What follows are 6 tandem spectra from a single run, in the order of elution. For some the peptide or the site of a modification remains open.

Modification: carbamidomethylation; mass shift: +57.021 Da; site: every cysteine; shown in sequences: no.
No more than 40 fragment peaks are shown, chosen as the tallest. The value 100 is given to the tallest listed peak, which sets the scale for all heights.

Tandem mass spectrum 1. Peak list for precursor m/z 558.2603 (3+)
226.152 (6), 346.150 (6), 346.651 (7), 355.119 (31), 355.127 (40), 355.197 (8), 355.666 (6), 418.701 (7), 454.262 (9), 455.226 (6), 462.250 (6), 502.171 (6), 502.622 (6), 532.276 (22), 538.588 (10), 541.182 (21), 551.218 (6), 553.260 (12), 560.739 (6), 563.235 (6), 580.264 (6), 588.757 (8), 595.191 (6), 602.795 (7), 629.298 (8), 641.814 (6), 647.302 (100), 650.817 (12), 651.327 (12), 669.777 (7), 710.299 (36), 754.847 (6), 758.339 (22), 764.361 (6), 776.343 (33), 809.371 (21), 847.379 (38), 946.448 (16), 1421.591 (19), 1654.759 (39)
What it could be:
#1 QEDPKEVAEDANEAK (highly likely)
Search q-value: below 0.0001
Ion assignments: y5 (532.276); y6 (647.302); y7 (776.343); y8 (847.379); y9 (946.448); y12++ (650.817); y6-H2O (629.298); y7-H2O (758.339); y12-H2O++ (641.814); b3-H2O (355.127); b5-H2O (580.264); b6-NH3 (710.299); b7-NH3 (809.371); internal-PKE (355.197)

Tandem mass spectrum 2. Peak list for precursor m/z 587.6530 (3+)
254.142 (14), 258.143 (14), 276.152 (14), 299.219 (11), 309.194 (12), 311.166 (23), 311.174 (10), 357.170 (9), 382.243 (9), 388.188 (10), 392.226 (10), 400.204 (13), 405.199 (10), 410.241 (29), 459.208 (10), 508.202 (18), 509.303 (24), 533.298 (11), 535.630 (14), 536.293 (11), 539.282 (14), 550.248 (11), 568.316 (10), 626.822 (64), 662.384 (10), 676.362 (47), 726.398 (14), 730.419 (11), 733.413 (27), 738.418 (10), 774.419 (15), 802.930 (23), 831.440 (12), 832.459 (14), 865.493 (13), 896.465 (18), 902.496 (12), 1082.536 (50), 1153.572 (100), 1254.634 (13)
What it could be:
#1 VGGPVVVADAYSLKEEK (almost certain)
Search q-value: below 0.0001
Ion assignments: y2 (276.152); y3 (405.199); y4 (533.298); y6 (733.413); y7 (896.465); y9 (1082.536); y10 (1153.572); y11++ (626.822); y12++ (676.362); y14++ (774.419); y15++ (802.930); y16++ (831.440); b4 (311.174); b5 (410.241); b6 (509.303); b10 (865.493); y2-H2O (258.143); b5-H2O (392.226); a5 (382.243)

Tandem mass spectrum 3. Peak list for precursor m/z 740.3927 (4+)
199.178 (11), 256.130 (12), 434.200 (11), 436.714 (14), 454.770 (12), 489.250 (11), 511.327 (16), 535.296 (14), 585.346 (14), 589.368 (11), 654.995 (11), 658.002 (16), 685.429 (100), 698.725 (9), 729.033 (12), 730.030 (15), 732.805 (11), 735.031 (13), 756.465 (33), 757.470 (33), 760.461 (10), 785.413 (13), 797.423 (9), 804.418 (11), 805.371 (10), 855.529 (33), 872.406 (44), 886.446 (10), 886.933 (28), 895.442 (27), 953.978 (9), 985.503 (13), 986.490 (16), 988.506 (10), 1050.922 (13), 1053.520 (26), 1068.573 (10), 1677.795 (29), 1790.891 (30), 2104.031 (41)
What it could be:
#1 ERQESELINNKDYGLLSNVAPSQIIK (about even)
Ion assignments: y6 (685.429); y7 (756.465); y8 (855.529); y11++ (585.346); b7 (872.406); b7++ (436.714); b8 (985.503); b15++ (895.442); b18 (2104.031); b19+++ (735.031); b15-H2O++ (886.446); b15-NH3++ (886.933); b17-H2O++ (986.490); internal-APS (256.130)

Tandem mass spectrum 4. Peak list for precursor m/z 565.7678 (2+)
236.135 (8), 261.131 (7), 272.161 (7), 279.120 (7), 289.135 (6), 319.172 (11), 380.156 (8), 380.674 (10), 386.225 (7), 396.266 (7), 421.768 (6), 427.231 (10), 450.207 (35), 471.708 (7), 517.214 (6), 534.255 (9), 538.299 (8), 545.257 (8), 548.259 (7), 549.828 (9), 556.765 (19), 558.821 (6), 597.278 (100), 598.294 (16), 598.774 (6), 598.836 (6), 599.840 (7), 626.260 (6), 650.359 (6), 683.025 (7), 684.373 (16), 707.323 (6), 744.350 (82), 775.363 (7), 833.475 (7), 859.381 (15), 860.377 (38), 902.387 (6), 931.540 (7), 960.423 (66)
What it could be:
#1 GITDFFMSGR (almost certain)
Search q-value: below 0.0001
Ion assignments: y3 (319.172); y4 (450.207); y5 (597.278); y6 (744.350); y7 (859.381); y8 (960.423); b3 (272.161); b5 (534.255); y8-H2O++ (471.708); p-H2O++ (556.765)

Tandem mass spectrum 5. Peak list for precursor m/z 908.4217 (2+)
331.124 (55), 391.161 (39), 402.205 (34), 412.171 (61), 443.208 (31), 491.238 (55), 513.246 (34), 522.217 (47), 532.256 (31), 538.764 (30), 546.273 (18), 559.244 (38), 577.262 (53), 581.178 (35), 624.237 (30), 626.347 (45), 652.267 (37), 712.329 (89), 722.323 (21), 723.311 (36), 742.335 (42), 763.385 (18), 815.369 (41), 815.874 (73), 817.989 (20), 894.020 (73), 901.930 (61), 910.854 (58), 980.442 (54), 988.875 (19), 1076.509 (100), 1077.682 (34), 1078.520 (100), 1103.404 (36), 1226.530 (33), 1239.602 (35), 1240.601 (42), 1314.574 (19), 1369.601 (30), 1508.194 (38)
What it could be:
#1 SVGDAFYPSEFAPWSR (highly likely)
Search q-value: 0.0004
Ion assignments: y6 (763.385); y9 (1076.509); y9++ (538.764); y10 (1239.602); y14++ (815.369); b6 (577.262); y11-NH3 (1369.601); b6-H2O (559.244); b7-H2O (722.323); internal-GDAF (391.161); y14++ isotope (815.874); y10 isotope (1240.601)

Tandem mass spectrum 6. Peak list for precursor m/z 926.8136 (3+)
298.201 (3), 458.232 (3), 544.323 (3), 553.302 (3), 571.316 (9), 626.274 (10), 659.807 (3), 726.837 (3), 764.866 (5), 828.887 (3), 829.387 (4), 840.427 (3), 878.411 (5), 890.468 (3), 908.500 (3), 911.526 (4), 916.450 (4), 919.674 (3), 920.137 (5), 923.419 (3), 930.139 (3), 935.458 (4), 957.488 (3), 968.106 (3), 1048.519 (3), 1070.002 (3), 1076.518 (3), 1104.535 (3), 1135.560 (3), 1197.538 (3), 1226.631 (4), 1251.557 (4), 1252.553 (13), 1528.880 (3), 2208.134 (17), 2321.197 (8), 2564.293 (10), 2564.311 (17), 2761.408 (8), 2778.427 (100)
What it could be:
#1 LTNEILNLLVEKFPDGYDDSDVIR (about even)
Ion assignments: y11 (1251.557); y11++ (626.274); y19 (2208.134); y20 (2321.197); y22 (2564.293); b4 (458.232); b5 (571.316); b8 (911.526); b5-H2O (553.302); b16-NH3++ (890.468); p (2778.427)

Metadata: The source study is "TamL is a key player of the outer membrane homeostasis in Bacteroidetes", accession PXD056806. The origin of the sample is Flavobacterium johnsoniae. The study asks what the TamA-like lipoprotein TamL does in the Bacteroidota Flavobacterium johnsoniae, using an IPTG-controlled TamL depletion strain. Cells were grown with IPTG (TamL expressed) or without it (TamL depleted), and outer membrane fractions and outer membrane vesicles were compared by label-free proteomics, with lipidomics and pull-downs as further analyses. Sample details: medium: CYE medium. Proteins were digested with trypsin. Mass spectrometer used: timsTOF Pro.